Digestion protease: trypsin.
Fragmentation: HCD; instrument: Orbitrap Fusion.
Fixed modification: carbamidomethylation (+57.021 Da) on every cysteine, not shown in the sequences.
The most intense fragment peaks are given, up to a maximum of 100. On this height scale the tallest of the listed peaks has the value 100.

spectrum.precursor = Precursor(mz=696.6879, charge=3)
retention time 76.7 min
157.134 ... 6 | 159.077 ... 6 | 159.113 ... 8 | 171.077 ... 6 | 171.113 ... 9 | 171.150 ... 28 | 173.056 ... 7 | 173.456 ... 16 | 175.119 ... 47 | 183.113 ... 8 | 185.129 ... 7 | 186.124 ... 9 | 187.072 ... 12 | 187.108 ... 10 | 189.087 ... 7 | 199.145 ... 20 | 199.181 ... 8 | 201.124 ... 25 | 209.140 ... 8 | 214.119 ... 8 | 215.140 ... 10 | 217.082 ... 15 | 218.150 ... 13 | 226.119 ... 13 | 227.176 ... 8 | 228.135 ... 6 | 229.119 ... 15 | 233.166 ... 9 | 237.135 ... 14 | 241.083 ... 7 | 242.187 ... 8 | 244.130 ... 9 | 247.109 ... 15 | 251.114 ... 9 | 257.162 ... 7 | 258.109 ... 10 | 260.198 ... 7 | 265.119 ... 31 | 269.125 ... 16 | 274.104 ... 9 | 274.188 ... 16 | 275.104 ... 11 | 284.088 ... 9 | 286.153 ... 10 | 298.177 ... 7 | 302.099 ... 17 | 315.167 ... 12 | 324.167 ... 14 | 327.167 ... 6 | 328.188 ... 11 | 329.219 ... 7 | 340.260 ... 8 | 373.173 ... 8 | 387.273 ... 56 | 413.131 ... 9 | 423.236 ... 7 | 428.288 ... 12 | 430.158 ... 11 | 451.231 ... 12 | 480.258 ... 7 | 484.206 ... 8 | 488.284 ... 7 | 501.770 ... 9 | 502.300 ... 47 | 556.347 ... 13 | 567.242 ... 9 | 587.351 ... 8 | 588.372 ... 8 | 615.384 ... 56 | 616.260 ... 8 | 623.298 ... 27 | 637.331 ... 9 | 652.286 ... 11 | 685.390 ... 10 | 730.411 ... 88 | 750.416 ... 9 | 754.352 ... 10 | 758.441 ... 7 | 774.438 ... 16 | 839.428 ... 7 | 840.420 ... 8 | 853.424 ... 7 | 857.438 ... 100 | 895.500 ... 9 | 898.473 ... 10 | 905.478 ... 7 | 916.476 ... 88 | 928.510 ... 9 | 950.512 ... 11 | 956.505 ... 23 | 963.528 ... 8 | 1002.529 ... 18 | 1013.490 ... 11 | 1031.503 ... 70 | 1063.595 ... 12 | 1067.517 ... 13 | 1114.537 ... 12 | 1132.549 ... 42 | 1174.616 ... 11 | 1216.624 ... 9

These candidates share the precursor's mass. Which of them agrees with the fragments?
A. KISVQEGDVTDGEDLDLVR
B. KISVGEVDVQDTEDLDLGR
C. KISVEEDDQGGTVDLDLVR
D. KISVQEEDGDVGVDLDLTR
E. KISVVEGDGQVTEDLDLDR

Candidate A. Ion matches (b and y): 16 for A, 4 for B, 9 for C, 6 for D and 4 for E.

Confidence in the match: secure
Interpreted peaks: internal-EG-CO 159.08 | internal-SV-CO 159.11 | internal-GD 173.06 | y1 175.12 | internal-IS-H2O 183.11 | internal-EG 187.07 | internal-SV 187.11 | internal-TD-CO 189.09 | internal-IS 201.12 | internal-TD 217.08 | internal-VQ 228.14 | internal-DL 229.12 | b2 242.19 | y2-NH3 257.16 | internal-QE 258.11 | internal-TDG 274.10 | y2 274.19 | internal-EGD-H2O 284.09 | internal-EGD 302.10 | internal-SVQ 315.17 | internal-DLV 328.19 | b3 329.22 | internal-GDVT 373.17 | y3 387.27 | b4 428.29 | internal-QEGD 430.16 | y4 502.30 | b5 556.35 | y5 615.38 | b6 685.39 | y6 730.41 | b8-H2O 839.43 | b8 857.44 | y8-H2O 898.47 | y8 916.48 | a9 928.51 | b9 956.51 | y9-H2O 1013.49 | y9 1031.50 | y10-H2O 1114.54 | y10 1132.55
Further peaks fit a co-eluting peptide: EYGVSVHVVDPMADKIEAK (3+), giving y2 218.15 | y5 588.37 | y7 774.44 | y8 905.48 | y9 1002.53 | y11 1216.62